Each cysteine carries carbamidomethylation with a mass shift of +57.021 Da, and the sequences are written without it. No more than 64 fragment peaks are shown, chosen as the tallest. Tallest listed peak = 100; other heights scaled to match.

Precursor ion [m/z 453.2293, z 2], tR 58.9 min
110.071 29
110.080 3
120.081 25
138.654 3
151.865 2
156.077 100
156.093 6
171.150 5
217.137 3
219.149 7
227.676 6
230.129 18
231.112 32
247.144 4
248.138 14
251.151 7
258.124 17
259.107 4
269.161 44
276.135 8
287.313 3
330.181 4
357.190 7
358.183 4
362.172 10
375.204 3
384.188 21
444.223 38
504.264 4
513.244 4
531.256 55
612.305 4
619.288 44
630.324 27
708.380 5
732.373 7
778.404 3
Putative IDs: {"QFVFDLH": "secure"}
PTMs: none | Molecular formula: C44H60N10O11 | Bonds covered: 5 of 6 | Peptide ends: one end was not made by the enzyme | Order not fixed by the main ion series: Q1-F2
Peak labels: immonium H (110.071) | immonium F (120.081) | y1 (156.077) | FV-CO internal (219.149) | FV internal (247.144) | a2 (248.138) | y2-H2O (251.151) | b2-H2O (258.124) | b2-NH3 (259.107) | y2 (269.161) | b2 (276.135) | b3-H2O (357.190) | VFD internal (362.172) | b3 (375.204) | y3 (384.188) | p-H2O++ (444.223) | b4-H2O (504.264) | y4-H2O (513.244) | y4 (531.256) | b5-H2O (619.288) | y5 (630.324) | b6-H2O (732.373)

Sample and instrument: Sample organism: Homo sapiens. Proteolysis: trypsin. The fragmentation method was HCD, and the measurements were made on Orbitrap Exploris 480.